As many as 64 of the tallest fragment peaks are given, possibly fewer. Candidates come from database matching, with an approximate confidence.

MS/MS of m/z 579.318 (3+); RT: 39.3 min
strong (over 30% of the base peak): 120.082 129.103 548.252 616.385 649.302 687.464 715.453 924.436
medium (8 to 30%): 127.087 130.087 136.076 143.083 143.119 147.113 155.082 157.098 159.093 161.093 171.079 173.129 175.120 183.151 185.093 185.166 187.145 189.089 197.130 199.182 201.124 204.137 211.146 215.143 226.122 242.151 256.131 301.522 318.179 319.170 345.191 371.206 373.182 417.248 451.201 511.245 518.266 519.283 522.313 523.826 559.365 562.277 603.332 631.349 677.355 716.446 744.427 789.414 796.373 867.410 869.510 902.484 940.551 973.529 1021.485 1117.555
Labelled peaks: 120.08 immonium F | 127.09 internal-PG-CO | 129.10 y(1)-H2O | 130.09 y(1)-NH3 | 147.11 y(1) | 155.08 internal-PG | 157.10 internal-GV | 197.13 internal-VP | 226.12 internal-PGA | 256.13 internal-TPG | 451.20 y(4) | 511.25 y(10)++ | 548.25 y(5) | 559.37 b(5) | 616.39 b(6) | 649.30 y(6) | 687.46 a(7) | 715.45 b(7) | 796.37 y(7) | 867.41 y(8) | 924.44 y(9) | 1021.49 y(10)
Candidate: K(me)GVLFGVPGAFTPGC(cam)SK
How sure: highly likely, 85%
Elemental formula: C80H126N20O21S | Monoisotopic mass: 1734.9127 Da | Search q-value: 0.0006 | Protein match: Peroxiredoxin-5, mitochondrial (PRDX5, P30044) | Position in protein: 86-102 | Protein's organism: Homo sapiens | Neutral mass: 1734.932 Da

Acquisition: Taxon: Homo sapiens. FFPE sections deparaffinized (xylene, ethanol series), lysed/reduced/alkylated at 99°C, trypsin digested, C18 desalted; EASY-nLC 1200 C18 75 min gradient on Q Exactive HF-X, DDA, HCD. Recorded for this sample: material: kidney biopsy, formalin-fixed paraffin-embedded; clinical group: focal segmental glomerulosclerosis (children). Digestion protease: trypsin. The method of fragmentation was HCD.